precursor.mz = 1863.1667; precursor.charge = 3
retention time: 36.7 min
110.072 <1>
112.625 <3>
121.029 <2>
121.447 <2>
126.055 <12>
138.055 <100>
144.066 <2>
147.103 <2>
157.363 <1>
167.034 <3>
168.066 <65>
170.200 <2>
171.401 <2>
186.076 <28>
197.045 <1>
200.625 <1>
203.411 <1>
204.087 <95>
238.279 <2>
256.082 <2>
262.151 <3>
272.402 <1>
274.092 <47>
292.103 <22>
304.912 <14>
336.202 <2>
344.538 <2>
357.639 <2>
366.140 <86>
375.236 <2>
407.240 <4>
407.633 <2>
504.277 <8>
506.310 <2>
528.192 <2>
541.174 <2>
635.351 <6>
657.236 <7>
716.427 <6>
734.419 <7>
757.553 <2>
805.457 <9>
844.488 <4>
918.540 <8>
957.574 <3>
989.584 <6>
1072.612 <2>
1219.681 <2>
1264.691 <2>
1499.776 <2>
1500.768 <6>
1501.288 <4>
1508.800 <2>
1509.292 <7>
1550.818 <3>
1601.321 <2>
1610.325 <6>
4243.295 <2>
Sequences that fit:
#1 VVHAVEVALATFNAESN[+2569.9046]GSYLQLVEISR as its M+1 isotope | probable
PTMs: an N-glycan of composition HexNAc5Hex6NeuAc2 on N17
Share of listed intensity explained: 87%
Cleavages seen: 15 of 27
Assigned peaks:
* 110.072 = H immonium
* 138.055 = oxonium HexNAc fragment
* 144.066 = oxonium HexNAc fragment
* 168.066 = oxonium HexNAc-2H2O
* 186.076 = oxonium HexNAc-H2O
* 204.087 = oxonium HexNAc
* 262.151 = y2
* 274.092 = oxonium NeuAc-H2O
* 292.103 = oxonium NeuAc
* 336.202 = b3
* 366.140 = oxonium HexHexNAc
* 375.236 = y3
* 407.240 = b4
* 504.277 = y4
* 506.310 = b5
* 528.192 = oxonium Hex2HexNAc
* 635.351 = b6
* 657.236 = oxonium HexHexNAcNeuAc
* 716.427 = y6
* 734.419 = b7
* 805.457 = b8
* 844.488 = y7
* 918.540 = b9
* 957.574 = y8
* 989.584 = b10
* 1072.612 = b11-H2O
* 1219.681 = b12-H2O
* 1264.691 = y11
* 1508.800 = Y0++
* 1509.292 = Y0++ iso1
* 1610.325 = Y1++

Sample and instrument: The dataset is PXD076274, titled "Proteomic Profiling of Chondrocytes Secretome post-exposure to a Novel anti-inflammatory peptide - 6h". Taxon: Homo sapiens. The sample: strain: SW1353. Digestion: trypsin. Instrument = Q Exactive HF.